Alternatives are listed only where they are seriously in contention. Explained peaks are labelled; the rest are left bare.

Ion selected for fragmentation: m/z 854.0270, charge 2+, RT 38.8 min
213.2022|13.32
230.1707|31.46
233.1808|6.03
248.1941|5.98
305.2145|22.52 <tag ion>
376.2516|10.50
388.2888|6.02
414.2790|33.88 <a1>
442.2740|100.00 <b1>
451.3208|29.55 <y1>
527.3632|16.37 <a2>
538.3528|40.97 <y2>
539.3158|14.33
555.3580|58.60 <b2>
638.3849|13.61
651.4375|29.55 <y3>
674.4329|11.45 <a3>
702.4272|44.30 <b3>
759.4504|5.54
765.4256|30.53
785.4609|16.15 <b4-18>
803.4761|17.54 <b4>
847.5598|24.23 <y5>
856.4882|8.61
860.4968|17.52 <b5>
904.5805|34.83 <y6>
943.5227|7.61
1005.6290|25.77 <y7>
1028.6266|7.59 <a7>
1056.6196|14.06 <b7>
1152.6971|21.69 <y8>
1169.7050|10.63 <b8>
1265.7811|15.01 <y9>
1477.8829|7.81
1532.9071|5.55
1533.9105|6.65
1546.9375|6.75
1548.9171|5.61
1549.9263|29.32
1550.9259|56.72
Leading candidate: [TMTpro]-HLFTGPVLSK[TMTpro], confident, 99%
Modified residues: a TMTpro tag on the N-terminus and a TMTpro tag on K10 | Formula: C68[13C]14H133N15[15N]4O19 | Bonds covered: 8 of 9 | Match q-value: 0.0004 | Protein: Fumarylacetoacetase (FAH, P16930) | Position in protein: 48-57 | Residues the ladder does not order: P6-V7

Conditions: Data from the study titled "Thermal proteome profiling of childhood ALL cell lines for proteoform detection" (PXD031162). In terms of species, the sample is from Homo sapiens. Peptides were generated by digestion with trypsin. Acquisition details: instrument Q Exactive HF, fragmentation HCD.